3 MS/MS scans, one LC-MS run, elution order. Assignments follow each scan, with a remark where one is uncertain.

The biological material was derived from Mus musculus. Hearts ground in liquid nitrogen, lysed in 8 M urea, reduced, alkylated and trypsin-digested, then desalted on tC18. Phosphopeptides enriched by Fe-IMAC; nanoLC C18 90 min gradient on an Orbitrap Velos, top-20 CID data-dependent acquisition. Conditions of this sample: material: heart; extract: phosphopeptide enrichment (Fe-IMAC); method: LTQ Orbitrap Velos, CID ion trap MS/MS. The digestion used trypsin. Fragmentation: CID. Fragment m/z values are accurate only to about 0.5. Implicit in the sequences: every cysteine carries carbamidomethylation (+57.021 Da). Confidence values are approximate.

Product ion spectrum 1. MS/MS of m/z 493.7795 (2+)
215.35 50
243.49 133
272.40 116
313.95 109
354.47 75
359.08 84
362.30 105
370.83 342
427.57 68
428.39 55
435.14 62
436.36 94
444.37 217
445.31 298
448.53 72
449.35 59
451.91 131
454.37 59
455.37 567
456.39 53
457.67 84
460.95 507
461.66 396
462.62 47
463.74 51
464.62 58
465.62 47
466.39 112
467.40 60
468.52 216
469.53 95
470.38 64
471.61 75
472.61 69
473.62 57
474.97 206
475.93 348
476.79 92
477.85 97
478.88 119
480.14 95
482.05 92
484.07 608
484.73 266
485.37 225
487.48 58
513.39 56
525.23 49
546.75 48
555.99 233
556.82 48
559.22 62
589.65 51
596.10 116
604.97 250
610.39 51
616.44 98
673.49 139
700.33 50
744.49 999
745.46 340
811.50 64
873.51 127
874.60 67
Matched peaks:
mz,ion
359.08,y3
484.73,precursor-H2O²⁺
610.39,b6-H2O
673.49,y6
744.49,y7
745.46,y7 M+1
873.51,y8
874.60,y8 M+1
Peptide call: IEANEALVK
Probability correct: 75%
Other contenders: another sequence or form 25%

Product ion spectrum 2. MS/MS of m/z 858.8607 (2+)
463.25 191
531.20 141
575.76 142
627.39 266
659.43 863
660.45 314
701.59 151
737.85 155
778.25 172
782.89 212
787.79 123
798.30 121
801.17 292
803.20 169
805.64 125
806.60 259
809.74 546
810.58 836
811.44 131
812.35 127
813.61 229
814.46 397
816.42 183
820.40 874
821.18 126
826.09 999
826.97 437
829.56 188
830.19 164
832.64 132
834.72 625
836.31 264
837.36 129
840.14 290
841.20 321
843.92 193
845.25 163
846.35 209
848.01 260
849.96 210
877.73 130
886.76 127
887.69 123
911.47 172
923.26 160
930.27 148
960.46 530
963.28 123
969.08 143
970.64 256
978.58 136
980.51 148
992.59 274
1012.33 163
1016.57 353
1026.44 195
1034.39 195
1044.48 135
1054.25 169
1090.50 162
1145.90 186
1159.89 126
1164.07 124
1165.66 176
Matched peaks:
mz,ion
463.25,y4
627.39,b6-H3PO4
659.43,y6
660.45,y6 M+1
806.60,y7
849.96,precursor-H2O²⁺
911.47,b8
960.46,b9-H3PO4
992.59,y9
Peptide call: VDDDS(+79.97)LGEFPVSNSR
Probability correct: 50%
Other contenders: another sequence or form 50%

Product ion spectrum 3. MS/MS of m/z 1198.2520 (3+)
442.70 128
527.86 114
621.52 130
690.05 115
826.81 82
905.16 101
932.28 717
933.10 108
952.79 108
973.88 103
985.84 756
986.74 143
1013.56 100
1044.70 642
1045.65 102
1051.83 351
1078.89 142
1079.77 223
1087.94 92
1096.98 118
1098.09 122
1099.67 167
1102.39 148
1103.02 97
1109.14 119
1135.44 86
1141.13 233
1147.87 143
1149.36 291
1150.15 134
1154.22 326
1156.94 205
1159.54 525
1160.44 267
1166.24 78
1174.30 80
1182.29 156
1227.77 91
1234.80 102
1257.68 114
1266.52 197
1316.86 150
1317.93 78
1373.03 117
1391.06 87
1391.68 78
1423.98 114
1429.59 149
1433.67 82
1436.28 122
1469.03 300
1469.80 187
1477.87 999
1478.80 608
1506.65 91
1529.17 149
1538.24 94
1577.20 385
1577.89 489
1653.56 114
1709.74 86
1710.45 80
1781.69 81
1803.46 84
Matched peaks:
mz,ion
442.70,y7²⁺
527.86,y9²⁺
690.05,y12²⁺
932.28,y17²⁺
985.84,y28³⁺
1044.70,y19²⁺
1051.83,y30³⁺
1102.39,b11-NH3
1109.14,y20²⁺
1141.13,y32³⁺
1159.54,b12-NH3
1160.44,b12-NH3 M+1
1266.52,y24²⁺
1316.86,y25²⁺
1429.59,y27²⁺
1469.03,y28-H2O²⁺
1477.87,y28²⁺
1577.20,y30²⁺
1577.89,y14-NH3
1709.74,b33²⁺
Peptide call: TAST(+79.97)PTPPQTGGSLEPQPNGESPQVAVIIRPDDR
Probability correct: 45%
Other contenders: TAS(+79.97)TPTPPQTGGSLEPQPNGESPQVAVIIRPDDR 20%; T(+79.97)ASTPTPPQTGGSLEPQPNGESPQVAVIIRPDDR 15%; another sequence or form 20%
Source protein: Eukaryotic translation initiation factor 4 gamma 1 (Eif4g1, Q6NZJ6)